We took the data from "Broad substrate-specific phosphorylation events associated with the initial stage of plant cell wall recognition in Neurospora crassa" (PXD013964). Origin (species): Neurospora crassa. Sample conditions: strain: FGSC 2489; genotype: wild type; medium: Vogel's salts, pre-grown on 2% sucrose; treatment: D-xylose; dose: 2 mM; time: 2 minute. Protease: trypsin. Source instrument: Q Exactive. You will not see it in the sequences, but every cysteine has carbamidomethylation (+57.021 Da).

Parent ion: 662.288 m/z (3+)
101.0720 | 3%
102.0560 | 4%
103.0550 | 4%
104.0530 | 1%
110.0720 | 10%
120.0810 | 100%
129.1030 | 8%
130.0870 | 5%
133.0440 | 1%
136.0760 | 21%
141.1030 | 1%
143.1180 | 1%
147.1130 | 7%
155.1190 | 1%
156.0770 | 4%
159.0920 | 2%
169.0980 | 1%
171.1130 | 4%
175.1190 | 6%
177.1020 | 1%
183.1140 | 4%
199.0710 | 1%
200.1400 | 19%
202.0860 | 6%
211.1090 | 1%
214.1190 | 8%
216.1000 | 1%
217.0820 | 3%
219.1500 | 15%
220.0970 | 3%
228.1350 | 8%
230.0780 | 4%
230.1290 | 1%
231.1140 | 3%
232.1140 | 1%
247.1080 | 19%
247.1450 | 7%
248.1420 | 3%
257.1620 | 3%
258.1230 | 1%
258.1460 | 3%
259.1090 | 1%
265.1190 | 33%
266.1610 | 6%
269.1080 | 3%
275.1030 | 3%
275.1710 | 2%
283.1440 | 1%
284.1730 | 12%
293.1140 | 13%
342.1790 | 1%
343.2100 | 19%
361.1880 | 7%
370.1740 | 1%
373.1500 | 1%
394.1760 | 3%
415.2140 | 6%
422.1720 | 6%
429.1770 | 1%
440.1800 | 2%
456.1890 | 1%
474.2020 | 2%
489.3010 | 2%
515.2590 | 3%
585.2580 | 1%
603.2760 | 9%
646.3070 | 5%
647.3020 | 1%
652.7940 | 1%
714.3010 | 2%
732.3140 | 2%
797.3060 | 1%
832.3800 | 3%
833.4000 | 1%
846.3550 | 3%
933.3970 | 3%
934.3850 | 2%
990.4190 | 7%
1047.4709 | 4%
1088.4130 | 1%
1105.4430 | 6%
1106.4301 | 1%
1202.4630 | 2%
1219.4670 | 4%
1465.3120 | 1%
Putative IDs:
* EYFVNLNDGSNEGMMHK - firm
Modified residues: none; Molecular formula: C84H125N23O29S2; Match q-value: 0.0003; Protein match: Carbamoyl phosphate synthase arginine-specific small chain (arg-2, P22572); Measured neutral mass: 1983.842 Da; Stretches of unproven order: E1-Y2, V4-N7, G13-M14
Peak labels:
- 102.0560: a1
- 104.0530: immonium M
- 110.0720: immonium H
- 120.0810: immonium F
- 129.1030: y1-H2O
- 130.0870: y1-NH3
- 136.0760: immonium Y
- 147.1130: y1
- 200.1400: internal NL-CO
- 214.1190: internal VN
- 219.1500: internal FV-CO
- 228.1350: internal NL
- 230.0780: internal ND
- 247.1450: internal FV
- 265.1190: a2
- 266.1610: y2-H2O
- 269.1080: internal MH
- 275.1030: b2-H2O
- 284.1730: y2
- 293.1140: b2
- 342.1790: internal NLN
- 361.1880: internal FVN
- 415.2140: y3
- 422.1720: b3-H2O
- 440.1800: b3
- 603.2760: y5
- 714.3010: y6-H2O
- 732.3140: y6
- 846.3550: y7
- 933.3970: y8
- 990.4190: y9
- 1088.4130: y10-NH3
- 1105.4430: y10
- 1202.4630: y11-NH3